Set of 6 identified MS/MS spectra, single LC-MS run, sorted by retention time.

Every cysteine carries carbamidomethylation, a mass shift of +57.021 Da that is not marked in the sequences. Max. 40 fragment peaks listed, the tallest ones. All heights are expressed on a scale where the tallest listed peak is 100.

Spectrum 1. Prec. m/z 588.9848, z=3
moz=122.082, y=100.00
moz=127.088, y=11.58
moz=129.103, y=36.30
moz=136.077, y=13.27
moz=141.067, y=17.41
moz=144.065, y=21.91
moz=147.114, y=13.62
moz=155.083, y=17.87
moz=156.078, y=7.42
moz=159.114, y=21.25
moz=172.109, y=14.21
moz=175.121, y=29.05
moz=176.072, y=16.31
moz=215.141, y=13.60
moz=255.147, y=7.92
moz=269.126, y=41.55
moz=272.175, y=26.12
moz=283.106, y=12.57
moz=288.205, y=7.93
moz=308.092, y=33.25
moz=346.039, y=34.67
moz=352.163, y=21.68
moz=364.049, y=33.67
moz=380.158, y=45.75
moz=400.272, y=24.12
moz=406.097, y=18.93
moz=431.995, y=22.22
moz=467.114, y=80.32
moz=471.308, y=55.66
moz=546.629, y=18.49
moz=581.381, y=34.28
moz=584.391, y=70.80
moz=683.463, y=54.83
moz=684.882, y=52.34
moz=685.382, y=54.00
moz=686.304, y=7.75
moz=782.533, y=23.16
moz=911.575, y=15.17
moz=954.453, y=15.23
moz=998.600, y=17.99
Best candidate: AGPGNPSDASEVVIAKPR (prob. 99%)
PTMs: none
Calculated monoisotopic mass: 1763.9166 Da
Bond coverage: 10 of 17
Fragment annotation: 175.121: y1; 272.175: y2; 400.272: y3; 471.308: y4; 584.391: y5; 683.463: y6; 782.533: y7; 911.575: y8; 998.600: y9; 684.882: y13 2+; 255.147: y2-NH3; 380.158: b5-NH3; 269.126: internal PGN; 685.382: y13 2+ M+1

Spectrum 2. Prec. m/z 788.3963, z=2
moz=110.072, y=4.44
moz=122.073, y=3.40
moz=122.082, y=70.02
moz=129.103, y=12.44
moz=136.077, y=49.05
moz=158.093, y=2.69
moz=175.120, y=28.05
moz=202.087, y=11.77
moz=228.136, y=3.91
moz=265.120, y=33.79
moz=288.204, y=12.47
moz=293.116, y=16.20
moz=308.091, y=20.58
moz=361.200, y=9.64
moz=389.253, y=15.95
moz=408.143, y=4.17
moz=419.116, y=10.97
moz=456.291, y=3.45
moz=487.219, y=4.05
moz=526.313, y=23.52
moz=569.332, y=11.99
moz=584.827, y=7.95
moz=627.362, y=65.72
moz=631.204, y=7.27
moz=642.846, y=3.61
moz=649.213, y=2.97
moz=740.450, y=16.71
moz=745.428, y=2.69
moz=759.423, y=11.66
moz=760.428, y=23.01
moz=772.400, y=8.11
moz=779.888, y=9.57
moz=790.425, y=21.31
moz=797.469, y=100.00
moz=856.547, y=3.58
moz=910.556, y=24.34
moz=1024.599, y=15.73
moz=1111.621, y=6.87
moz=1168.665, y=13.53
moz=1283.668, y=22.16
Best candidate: YEDGSNLGITHTLR (prob. 99%)
PTMs: none
Calculated monoisotopic mass: 1574.7689 Da
Bond coverage: 12 of 13
Fragment annotation: 175.120: y1; 288.204: y2; 389.253: y3; 526.313: y4; 627.362: y5; 740.450: y6; 797.469: y7; 910.556: y8; 1024.599: y9; 1111.621: y10; 584.827: y11 2+; 1283.668: y12; 293.116: b2; 408.143: b3; 158.093: y1-NH3; 649.213: b6-NH3; 265.120: a2; 779.888: parent-NH3 2+; 228.136: internal NL; 110.072: Imm-H; 136.077: Imm-Y

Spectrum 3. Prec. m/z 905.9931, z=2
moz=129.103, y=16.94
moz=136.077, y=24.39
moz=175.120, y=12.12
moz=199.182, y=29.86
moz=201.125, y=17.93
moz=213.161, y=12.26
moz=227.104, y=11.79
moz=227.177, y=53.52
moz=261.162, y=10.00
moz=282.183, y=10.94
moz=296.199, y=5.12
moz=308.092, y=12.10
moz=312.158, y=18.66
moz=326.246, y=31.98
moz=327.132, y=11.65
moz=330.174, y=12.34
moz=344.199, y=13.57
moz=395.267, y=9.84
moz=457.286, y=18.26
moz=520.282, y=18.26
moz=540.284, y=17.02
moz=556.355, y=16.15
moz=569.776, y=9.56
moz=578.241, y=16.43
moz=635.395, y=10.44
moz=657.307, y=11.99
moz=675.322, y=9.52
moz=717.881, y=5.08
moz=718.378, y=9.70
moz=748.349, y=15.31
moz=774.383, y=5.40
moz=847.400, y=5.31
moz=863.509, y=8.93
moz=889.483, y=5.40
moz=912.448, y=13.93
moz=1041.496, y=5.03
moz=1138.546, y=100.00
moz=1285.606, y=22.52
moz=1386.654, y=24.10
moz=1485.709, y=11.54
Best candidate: IIVVTFPESGLDTTYR (prob. 99%)
PTMs: none
Calculated monoisotopic mass: 1809.9513 Da
Bond coverage: 9 of 15
Fragment annotation: 175.120: y1; 540.284: y4; 912.448: y8; 1041.496: y9; 1138.546: y10; 569.776: y10 2+; 1285.606: y11; 1386.654: y12; 227.177: b2; 326.246: b3; 199.182: a2; 201.125: internal VT; 213.161: internal IV; 227.104: internal PE; 136.077: Imm-Y

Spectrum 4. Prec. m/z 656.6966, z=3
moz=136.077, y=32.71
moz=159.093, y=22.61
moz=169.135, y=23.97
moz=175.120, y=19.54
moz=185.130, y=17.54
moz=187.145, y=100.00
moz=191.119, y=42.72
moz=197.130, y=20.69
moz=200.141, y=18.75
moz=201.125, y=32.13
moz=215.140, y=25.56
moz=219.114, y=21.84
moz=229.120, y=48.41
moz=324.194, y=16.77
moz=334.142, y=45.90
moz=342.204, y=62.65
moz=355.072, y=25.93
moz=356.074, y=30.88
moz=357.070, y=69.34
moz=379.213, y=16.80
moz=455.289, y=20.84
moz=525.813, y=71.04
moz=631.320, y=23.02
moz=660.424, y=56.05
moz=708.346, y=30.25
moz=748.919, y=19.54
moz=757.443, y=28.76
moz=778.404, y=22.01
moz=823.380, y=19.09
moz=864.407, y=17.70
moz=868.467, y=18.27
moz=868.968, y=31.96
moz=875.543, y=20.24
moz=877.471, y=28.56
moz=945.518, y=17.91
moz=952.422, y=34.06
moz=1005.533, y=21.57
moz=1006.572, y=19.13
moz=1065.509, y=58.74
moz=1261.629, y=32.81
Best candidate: TIQELTEFMSKPFKIR (prob. 90%)
PTMs: none
Calculated monoisotopic mass: 1967.0550 Da
Bond coverage: 6 of 15
Fragment annotation: 175.120: y1; 660.424: y5; 875.543: y7; 1006.572: y8; 748.919: y12 2+; 877.471: y14 2+; 215.140: b2; 200.141: y3-NH3 2+; 868.467: y14-H2O 2+; 868.968: y14-NH3 2+; 197.130: b2-H2O; 187.145: a2

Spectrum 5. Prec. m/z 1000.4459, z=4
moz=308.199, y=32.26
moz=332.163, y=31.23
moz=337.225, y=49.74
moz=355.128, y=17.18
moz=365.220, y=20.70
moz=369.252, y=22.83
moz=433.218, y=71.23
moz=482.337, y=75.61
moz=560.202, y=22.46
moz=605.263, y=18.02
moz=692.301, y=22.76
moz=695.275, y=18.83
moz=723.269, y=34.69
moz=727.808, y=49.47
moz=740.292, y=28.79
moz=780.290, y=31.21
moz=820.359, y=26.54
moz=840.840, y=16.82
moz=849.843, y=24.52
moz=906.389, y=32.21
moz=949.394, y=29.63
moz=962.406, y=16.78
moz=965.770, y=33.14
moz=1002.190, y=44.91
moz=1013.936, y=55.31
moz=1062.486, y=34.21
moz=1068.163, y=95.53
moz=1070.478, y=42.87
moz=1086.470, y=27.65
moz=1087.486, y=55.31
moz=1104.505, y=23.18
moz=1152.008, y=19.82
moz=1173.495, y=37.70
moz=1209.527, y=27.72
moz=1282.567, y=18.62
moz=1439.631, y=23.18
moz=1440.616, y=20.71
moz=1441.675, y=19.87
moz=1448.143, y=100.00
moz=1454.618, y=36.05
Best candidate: GFEENYGPPIPYAFNYLSQLEDGSHSHEQSGDSNGR (prob. 90%)
PTMs: none
Calculated monoisotopic mass: 3997.7416 Da
Bond coverage: 17 of 35
Fragment annotation: 433.218: y4; 605.263: y6; 692.301: y7; 820.359: y8; 949.394: y9; 1086.470: y10; 1173.495: y11; 1454.618: y14; 727.808: y14 2+; 849.843: y16 2+; 906.389: y17 2+; 1013.936: y19 2+; 1070.478: y20 2+; 1152.008: y21 2+; 1282.567: y23 2+; 1448.143: y26 2+; 965.770: y26 3+; 1068.163: y29 3+; 740.292: b6; 1104.505: b10; 840.840: y16-H2O 2+; 1439.631: y26-NH3 2+; 560.202: b5-NH3; 723.269: b6-NH3; 780.290: b7-NH3; 1087.486: b10-NH3; 308.199: internal PPI; 332.163: internal PYA; 365.220: internal GPPI

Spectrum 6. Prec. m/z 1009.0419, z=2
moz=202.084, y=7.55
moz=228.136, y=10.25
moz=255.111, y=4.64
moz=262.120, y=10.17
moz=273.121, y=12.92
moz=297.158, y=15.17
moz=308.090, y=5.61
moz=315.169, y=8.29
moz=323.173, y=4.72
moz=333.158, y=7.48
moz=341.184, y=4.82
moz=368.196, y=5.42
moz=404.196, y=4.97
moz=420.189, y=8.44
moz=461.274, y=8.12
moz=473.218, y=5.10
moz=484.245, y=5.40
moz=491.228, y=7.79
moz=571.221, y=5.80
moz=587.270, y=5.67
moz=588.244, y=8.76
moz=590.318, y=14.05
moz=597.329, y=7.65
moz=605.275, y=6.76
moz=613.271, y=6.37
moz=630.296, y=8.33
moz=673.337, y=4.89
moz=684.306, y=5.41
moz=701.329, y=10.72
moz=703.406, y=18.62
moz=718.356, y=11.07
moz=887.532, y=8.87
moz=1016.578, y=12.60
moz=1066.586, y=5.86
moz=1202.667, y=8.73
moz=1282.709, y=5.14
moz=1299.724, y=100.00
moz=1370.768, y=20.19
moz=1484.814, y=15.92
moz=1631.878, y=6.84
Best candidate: INSAFNAPSVEAIIENLSK (prob. 99%)
PTMs: none
Calculated monoisotopic mass: 2016.0528 Da
Bond coverage: 12 of 18
Fragment annotation: 461.274: y4; 590.318: y5; 703.406: y6; 887.532: y8; 1016.578: y9; 1202.667: y11; 1299.724: y12; 1370.768: y13; 1484.814: y14; 1631.878: y15; 228.136: b2; 315.169: b3; 718.356: b7; 1282.709: y12-NH3; 297.158: b3-H2O; 368.196: b4-H2O; 630.296: b6-NH3; 701.329: b7-NH3; 202.084: internal NS; 255.111: internal NSA-H2O; 262.120: internal FN; 273.121: internal NSA; 333.158: internal AFN; 404.196: internal AFNA; 420.189: internal NSAF; 484.245: internal PSVEA; 597.329: internal PSVEAI

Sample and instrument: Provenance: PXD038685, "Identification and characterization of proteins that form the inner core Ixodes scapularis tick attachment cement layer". Species in the dataset: Ixodes scapularis and Oryctolagus cuniculus. The sample: extract: urea protein extract, trypsin digest. Digested with trypsin. The mass spectrometer used for acquisition was Q Exactive HF.